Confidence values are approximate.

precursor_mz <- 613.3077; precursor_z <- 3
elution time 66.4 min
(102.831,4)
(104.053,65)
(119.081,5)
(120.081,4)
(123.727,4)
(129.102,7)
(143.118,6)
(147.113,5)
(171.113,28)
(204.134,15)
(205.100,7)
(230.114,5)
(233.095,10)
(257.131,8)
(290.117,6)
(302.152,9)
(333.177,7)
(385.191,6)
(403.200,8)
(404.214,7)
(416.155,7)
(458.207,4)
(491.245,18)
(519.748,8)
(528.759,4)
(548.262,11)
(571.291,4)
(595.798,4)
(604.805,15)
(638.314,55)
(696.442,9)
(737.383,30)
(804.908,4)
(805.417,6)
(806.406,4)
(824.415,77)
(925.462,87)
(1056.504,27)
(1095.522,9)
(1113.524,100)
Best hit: TQADDLKNMQTGLFGAK, 60%
Neutral mass: 1836.901 Da
Peak annotations:
ion	m/z
immonium M	104.05
immonium F	120.08
y1-H2O+	129.10
y1+	147.11
b2+	230.11
y15++	804.91
y15++ isotope	805.42
Probably co-isolated: IGMTSVFSAEGK/2 at m/z 613.81, with b2+ 171.11, y2+ 204.13, b3+ 302.15, y3+ 333.18, b4+ 403.20, y4+ 404.21, y5+ 491.25, y6+ 638.31, y7+ 737.38, y8+ 824.42, y9+ 925.46, y10+ 1056.50, y11+ 1113.52

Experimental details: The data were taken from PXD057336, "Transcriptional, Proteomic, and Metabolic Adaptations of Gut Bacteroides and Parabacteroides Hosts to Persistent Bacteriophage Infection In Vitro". Proteolytic enzyme: trypsin. Fragmentation: HCD; instrument: Orbitrap Exploris 480.